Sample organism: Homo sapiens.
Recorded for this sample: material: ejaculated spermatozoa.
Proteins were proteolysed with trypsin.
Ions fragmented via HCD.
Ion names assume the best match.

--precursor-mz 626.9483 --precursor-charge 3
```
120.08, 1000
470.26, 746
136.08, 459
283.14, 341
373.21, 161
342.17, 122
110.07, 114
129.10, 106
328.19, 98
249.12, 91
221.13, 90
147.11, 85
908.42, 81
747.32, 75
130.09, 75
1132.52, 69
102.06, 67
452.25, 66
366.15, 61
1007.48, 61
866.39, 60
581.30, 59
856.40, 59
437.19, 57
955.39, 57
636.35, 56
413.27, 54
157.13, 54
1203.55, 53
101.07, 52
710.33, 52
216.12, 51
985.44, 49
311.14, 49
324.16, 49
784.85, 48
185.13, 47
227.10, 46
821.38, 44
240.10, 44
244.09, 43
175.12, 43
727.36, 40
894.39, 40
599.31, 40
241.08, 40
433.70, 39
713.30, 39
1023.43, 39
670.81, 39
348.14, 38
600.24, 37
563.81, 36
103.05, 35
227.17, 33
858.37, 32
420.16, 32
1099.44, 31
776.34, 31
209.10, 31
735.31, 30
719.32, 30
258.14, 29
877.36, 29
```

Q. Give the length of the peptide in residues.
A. The peptide has 15 residues.

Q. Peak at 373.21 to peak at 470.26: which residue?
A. Gap 97.05: proline (P), residue mass 97.05.

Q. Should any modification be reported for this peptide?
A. No, there is none to report.

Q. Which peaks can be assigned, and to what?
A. {"y1 +K": 147.11, "y3 +PE": 373.21, "y4 +P": 470.26, "y5 +E": 599.31, "y6 +Q": 727.36, "y7 +E": 856.40, "y8 +E": 985.44, "y9 +F": 1132.52, "y10 +A": 1203.55, "y11++ +H": 670.81, "y13++ +NN": 784.85, "y14++ +Y": 866.39, "b2 +FY": 311.14, "b6": 747.32, "b7 +F": 894.39, "b8 +E": 1023.43, "y1-H2O": 129.10, "y1-NH3": 130.09, "y2-H2O": 258.14, "y4-H2O": 452.25, "y5-H2O": 581.30, "y6-NH3": 710.33, "y12-NH3++": 719.32, "y13-NH3++": 776.34, "b7-NH3": 877.36, "a2": 283.14, "int HA": 209.10, "int EP": 227.10, "int EPP": 324.16, "int NNH": 366.15, "int NNHA": 437.19, "Imm-Q": 101.07, "Imm-E": 102.06, "Imm-H": 110.07, "Imm-F": 120.08, "Imm-Y": 136.08}

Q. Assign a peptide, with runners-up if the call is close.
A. FYNNHAFEEQEPPEK
Probability correct: 0.99

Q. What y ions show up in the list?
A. y1, y3, y4, y5, y6, y7, y8, y9, y10, y11, y13 and y14.

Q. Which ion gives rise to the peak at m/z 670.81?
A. The peak at m/z 670.81 comes from y11++, that is, the last 11 residues (HAFEEQEPPEK), charge 2+.

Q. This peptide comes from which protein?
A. Sperm surface protein Sp17 (SPA17, Q15506), residues 68 to 82.